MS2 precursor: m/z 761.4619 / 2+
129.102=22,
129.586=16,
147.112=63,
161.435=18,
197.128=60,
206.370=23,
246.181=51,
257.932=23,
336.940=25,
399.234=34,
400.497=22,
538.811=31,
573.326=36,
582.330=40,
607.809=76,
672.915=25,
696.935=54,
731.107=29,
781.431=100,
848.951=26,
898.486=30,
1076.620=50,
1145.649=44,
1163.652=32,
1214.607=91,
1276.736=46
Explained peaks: y1 +K 147.112 | y2 +V 246.181 | y12++ 696.935 | b3 +ELR 399.234 | b6 +PWV 781.431 | b9 +PVV 1076.620 | b9++ 538.811 | b10 +S 1163.652 | b10++ 582.330 | b11 +L 1276.736 | y1-H2O 129.102 | b10-H2O 1145.649 | b10-H2O++ 573.326 | VP internal 197.128
Sequences that fit: {"ELRPWVPVVSLVK": "very strong, 99%"}
Modified residues: none; Chemical formula: C73H120N18O17; Monoisotopic mass: 1520.9079 Da; Precursor error: +0.9 ppm; Backbone bonds with an ion: 7 of 12; Protein match: Glycerol-3-phosphate dehydrogenase [NAD(P)+] (gpsA, A0QRJ6); Protein's organism: Mycolicibacterium smegmatis; Residues the ladder does not order: L2-R3, P4-V6, P7-V9

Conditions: The sample was sourced from Mycolicibacterium smegmatis. The sample: material: cells; genotype: wild type (untagged); time: stationary phase (24 h); medium: Middlebrook 7H9 with 0.2% glycerol and 0.05% Tween 80; extract: anti-FLAG immunoprecipitation eluate. Enzyme used for proteolysis: trypsin. Acquisition: HCD on Orbitrap Fusion Lumos.